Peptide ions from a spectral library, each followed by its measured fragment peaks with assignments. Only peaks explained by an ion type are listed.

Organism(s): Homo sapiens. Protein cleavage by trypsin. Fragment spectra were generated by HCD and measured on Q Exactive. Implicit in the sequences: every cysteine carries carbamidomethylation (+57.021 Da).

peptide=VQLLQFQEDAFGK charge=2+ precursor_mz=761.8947
120.080 19 imm. F
129.102 8 y1-H2O
130.086 4 y1-NH3
147.112 7 y1
186.123 3 y2-H2O
199.180 6 LL-CO internal
200.138 4 a2
204.133 25 y2
211.107 21 b2-NH3
214.154 5 QL-CO internal
227.175 4 LL internal
228.133 100 b2
242.149 12 QL internal
248.138 2 QF-CO internal
276.133 9 QF internal
316.112 2 EDA internal
324.187 2 b3-NH3
341.217 42 b3
351.201 14 y3
355.124 2 QED-H2O internal
355.232 8 QLL internal
373.135 3 QED internal
422.238 9 y4
426.304 3 a4
454.301 14 b4
520.200 4 FQED internal
537.263 8 y5
565.335 2 b5-NH3
582.360 8 b5
648.339 7 y11++
666.306 10 y6
712.363 4 y12++
729.425 4 b6
752.892 2 precursor-H2O++
753.383 7 precursor-NH3++
777.337 4 y7-NH3
794.364 11 y7
857.485 2 b7
941.432 31 y8
1051.479 3 y9-H2O
1052.467 9 y9-NH3
1069.490 30 y9
1172.599 3 b10
1182.574 26 y10
1295.657 33 y11
1319.658 4 b11
ID confidence: 0.99

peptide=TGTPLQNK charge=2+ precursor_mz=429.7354
129.102 54 y1-H2O
130.086 13 y1-NH3
131.081 35 a2
147.112 23 y1
159.077 64 b2
232.128 7 a3
260.123 29 b3
261.156 12 y2
300.178 33 y5++
341.696 45 y6-H2O++
350.701 15 y6++
372.186 11 y3-NH3
420.730 100 precursor-H2O++
502.302 14 y4
599.349 100 y5
700.397 10 y6
ID confidence: 0.95

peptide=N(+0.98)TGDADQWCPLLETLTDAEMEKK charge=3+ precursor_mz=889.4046
129.102 100 y1-H2O
130.085 22 y1-NH3
133.043 48 imm. C(cam)
147.112 38 y1
159.092 96 imm. W
189.087 35 a2
199.071 28 b2-H2O
217.080 45 b2
244.091 37 GDA internal
256.092 29 b3-H2O
275.207 38 y2
371.174 25 CPL internal
389.126 33 b4
460.165 30 b5
535.286 26 y4
575.191 30 b6
703.247 26 b7
735.360 28 y6
809.421 39 y14++
817.380 23 y21+++
850.398 30 y7
883.404 48 precursor-H2O+++
951.444 63 y8
982.479 44 y16++
1046.502 22 y17++
1049.347 34 b9
1064.517 30 y9
1104.025 28 y18++
1104.520 43 y18++ isotope
1139.548 22 y19++
1165.574 41 y10
1294.615 42 y11
1407.699 23 y12
1617.849 31 y14
ID confidence: 0.85